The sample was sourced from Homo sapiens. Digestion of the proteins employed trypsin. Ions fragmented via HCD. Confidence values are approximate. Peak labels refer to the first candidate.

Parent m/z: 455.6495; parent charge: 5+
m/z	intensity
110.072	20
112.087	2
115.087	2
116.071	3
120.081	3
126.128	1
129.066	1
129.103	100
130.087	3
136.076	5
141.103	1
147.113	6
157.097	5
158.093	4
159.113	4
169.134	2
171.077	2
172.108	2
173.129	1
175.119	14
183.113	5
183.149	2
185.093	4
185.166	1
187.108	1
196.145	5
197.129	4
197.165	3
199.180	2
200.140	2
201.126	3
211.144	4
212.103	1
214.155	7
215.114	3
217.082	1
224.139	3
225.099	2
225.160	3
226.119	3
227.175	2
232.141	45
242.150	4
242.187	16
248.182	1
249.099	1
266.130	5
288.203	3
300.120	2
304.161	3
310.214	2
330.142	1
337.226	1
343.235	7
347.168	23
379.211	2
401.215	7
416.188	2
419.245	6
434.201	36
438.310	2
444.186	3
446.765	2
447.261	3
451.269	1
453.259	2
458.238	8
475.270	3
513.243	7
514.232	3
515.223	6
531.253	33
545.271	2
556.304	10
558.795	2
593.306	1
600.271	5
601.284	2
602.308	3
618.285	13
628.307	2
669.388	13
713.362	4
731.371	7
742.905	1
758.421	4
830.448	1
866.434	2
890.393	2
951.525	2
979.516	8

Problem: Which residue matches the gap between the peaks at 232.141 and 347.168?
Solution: Gap 115.027: aspartate (D), residue mass 115.027.

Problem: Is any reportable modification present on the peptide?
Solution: Reportable modification: yes; carbamidomethylation on C9.

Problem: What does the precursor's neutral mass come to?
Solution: 2273.211 Da, found by subtracting 1.00728 from the m/z and multiplying the difference by 5.

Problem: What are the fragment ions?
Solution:
* 110.072 = imm. H
* 112.087 = imm. R-NH3
* 157.097 = int. SP-CO
* 158.093 = y1-NH3
* 159.113 = int. SV-CO
* 169.134 = int. PV-CO
* 175.119 = y1
* 185.093 = int. SP
* 187.108 = int. SV
* 197.129 = int. PV
* 215.114 = y2-NH3
* 225.099 = int. HS
* 225.160 = b2-NH3
* 226.119 = int. PQ
* 232.141 = y2
* 242.187 = b2
* 266.130 = y5^2+
* 300.120 = int. PSD
* 330.142 = y3-NH3
* 347.168 = y3
* 416.188 = y4-H2O
* 434.201 = y4
* 453.259 = b12^3+
* 513.243 = y5-H2O
* 514.232 = y5-NH3
* 531.253 = y5
* 600.271 = y6-H2O
* 618.285 = y6
* 713.362 = y7-H2O
* 731.371 = y7

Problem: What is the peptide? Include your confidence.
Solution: LKPQARPVC(+57.02)GLHSVISPSDGR
Confidence: 99%

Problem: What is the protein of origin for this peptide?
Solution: Phosphatidylserine decarboxylase proenzyme, mitochondrial (PISD, Q9UG56), residues 173 to 193.

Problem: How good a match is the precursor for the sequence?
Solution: Against the calculated m/z of 455.6485, the error is +2.1 ppm.

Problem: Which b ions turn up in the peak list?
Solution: b2 and b12.